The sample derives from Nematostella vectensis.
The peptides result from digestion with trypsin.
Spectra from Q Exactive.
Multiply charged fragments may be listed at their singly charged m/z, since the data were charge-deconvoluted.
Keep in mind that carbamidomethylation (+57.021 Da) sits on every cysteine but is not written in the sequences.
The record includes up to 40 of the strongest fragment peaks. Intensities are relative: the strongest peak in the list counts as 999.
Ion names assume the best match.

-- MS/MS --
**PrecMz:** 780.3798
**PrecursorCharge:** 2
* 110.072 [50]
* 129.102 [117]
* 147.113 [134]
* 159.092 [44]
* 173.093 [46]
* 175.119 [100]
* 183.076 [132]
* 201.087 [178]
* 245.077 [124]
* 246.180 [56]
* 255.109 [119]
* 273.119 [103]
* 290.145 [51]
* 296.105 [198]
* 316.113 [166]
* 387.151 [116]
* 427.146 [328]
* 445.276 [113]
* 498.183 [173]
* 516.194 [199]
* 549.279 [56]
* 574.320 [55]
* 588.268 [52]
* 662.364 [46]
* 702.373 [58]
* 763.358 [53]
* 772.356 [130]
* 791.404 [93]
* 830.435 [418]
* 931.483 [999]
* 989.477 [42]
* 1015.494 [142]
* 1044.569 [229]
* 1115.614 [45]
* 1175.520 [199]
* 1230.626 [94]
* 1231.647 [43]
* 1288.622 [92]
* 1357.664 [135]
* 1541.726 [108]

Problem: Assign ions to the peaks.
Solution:
- y1 +K, 147.113
- y2 +V, 246.180
- y4 +AQ, 445.276
- y5 +E, 574.320
- y6 +Q, 702.373
- y8 +GA, 830.435
- y9 +T, 931.483
- y10 +I, 1044.569
- y11 +A, 1115.614
- y12 +D, 1230.626
- b2 +EA, 201.087
- b5 +EDA, 516.194
- y1-18, 129.102
- b2-18, 183.076
- b4-18, 427.146
- b5-18, 498.183
- a2, 173.093
- int ED, 245.077
- int AED, 316.113
- int AEDA, 387.151

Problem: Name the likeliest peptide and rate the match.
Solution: EAEDAITGAQEAQVK
How sure: very strong

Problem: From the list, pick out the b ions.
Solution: b2 and b5.

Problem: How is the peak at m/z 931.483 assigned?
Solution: The peak at m/z 931.483 comes from y9, that is, the last 9 residues (TGAQEAQVK), charge 1+.

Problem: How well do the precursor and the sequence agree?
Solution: Theoretical m/z = 780.3810, thus error = -1.6 ppm.